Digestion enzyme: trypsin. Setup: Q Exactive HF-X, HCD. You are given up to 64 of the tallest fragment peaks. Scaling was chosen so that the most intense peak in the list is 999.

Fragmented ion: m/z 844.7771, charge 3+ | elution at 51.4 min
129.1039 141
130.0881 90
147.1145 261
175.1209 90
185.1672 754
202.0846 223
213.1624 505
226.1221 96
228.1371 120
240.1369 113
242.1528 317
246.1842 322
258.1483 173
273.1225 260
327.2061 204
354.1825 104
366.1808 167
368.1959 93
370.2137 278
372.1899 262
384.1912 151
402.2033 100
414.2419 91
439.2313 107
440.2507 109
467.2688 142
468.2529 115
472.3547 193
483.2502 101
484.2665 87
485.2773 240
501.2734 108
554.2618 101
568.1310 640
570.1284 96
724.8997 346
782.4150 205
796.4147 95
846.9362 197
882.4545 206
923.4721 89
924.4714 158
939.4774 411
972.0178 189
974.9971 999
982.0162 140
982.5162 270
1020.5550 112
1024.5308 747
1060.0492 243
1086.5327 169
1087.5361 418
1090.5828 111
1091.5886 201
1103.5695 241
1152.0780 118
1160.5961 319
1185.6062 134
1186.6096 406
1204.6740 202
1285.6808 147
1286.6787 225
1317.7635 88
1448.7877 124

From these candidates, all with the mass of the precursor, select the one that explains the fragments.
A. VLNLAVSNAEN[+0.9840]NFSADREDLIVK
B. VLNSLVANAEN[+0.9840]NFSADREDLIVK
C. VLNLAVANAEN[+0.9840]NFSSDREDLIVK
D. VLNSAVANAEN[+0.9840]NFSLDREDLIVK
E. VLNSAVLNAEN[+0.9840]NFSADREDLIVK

Option D. Matched b and y ions: 8 for A, 10 for B, 8 for C, 19 for D and 13 for E.

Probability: 98%
Peaks accounted for:
129.1039,y1-H2O
130.0881,y1-NH3
147.1145,y1
185.1672,a2
202.0846,internal NS
213.1624,b2
228.1371,internal LN
240.1369,internal SAV-H2O
242.1528,internal AVA
246.1842,y2
258.1483,internal SAV
273.1225,internal NSA
327.2061,b3
372.1899,internal NSAV
414.2419,b4
467.2688,b5-H2O
468.2529,b5-NH3
472.3547,y4
485.2773,b5
724.8997,y12^2
782.4150,y13^2
846.9362,y14^2
882.4545,y15^2
939.4774,y16^2
974.9971,y17^2
1024.5308,y18^2
1060.0492,y19^2
1087.5361,b20^2
1103.5695,y20^2
1152.0780,y21-NH3^2
1160.5961,y21^2
1448.7877,y12